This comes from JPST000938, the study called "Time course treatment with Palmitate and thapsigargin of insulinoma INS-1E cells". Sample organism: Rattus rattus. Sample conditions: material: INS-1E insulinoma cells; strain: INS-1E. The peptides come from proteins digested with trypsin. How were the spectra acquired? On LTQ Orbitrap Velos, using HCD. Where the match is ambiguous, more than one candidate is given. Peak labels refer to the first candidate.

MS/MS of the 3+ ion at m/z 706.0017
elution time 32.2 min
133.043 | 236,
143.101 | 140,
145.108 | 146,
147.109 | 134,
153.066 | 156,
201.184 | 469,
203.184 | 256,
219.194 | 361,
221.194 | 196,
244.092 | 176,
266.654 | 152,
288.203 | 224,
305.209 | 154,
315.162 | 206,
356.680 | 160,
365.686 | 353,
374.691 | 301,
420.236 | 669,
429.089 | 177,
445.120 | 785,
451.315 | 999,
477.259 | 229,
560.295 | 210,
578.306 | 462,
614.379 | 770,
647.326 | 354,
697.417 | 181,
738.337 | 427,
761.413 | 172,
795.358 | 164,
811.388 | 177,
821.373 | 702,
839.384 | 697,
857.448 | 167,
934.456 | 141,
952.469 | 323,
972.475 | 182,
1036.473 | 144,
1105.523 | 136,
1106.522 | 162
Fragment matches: y1 +K(+304.21) 451.315, y2 +Y 614.379, y3 +M(+15.99) 761.413, y5 +DC(+57.02) 1036.473, b1 +(+304.21)-D 420.236, b2 +G 477.259, b3 +T 578.306, b4 +C(+57.02) 738.337, b5 +T 839.384, b6 +L 952.469, y3-CH4SO 697.417, y4-CH4SO 857.448, y5-CH4SO 972.475, b3-H2O 560.295, b5-H2O 821.373, b6-H2O 934.456, a5 811.388, int. QD 244.092, immonium C(cam) 133.043, cleaved tag 305.209
Rank 1: (+304.21)-DGTC(+57.02)TLQDC(+57.02)M(+15.99)YK(+304.21)
Confidence: near certain, 99%
Precursor mass error: -3.0 ppm
Intensity explained: 59%
Bonds covered: 10 of 11
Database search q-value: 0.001
Order taken from the database: D8-C9